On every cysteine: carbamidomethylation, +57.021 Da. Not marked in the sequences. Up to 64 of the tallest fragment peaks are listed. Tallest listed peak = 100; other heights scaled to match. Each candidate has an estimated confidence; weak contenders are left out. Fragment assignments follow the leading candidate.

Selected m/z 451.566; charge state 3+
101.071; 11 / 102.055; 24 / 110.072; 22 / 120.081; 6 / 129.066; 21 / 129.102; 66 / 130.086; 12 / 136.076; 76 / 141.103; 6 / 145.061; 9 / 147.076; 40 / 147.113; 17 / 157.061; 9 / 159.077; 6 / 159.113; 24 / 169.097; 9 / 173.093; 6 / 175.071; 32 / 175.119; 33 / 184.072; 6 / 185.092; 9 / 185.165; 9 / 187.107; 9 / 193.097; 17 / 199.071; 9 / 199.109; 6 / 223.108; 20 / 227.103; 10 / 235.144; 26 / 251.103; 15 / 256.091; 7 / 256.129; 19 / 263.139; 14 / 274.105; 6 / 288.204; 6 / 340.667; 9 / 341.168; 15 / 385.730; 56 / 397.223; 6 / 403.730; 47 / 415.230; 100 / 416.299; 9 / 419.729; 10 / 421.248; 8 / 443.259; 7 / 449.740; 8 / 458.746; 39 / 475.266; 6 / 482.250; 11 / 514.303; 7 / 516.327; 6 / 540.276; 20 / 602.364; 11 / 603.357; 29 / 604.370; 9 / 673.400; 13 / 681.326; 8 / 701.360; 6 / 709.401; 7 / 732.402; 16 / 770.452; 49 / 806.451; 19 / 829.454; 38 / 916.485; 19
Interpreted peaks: 102.055 (imm(E)) | 129.102 (y1-H2O) | 130.086 (y1-NH3) | 136.076 (imm(Y)) | 147.076 (a2) | 147.113 (y1) | 157.061 (b2-H2O) | 175.071 (b2) | 256.129 (b3-H2O) | 415.230 (y7(2+)) | 449.740 (y8-H2O(2+)) | 458.746 (y8(2+)) | 516.327 (y4) | 540.276 (y9(2+)) | 603.357 (y5) | 732.402 (y6) | 829.454 (y7) | 916.485 (y8)
Ranking: {"SSVYSPESNVRK": 0.99}
PTMs: none; Elemental formula: C57H93N17O21; Intensity explained: 47%; Backbone bonds with an ion: 8 of 11; Source protein: Inositol hexakisphosphate and diphosphoinositol-pentakisphosphate kinase 2 (PPIP5K2, O43314); Precursor neutral mass: 1351.676 Da; Residues whose order the peaks leave open: N9-R11
Looks chimeric with: LKGSGASSGDTAPAADKLR (4+, m/z 451.24): 175.119 (y1) | 288.204 (y2) | 416.299 (y3) | 443.259 (b5) | 602.364 (y5) | 673.400 (y6) | 770.452 (y7)

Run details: Sampled organism(s): Homo sapiens. Sample details: strain: primary erythroid progenitor (CFU-E) cells; material: whole cell lysate; clinical group: healthy donor; treatment: unstimulated, growth factor deprived; method: label-free LC-MS/MS, Q Exactive. Digestion protease: trypsin. Fragmented using HCD.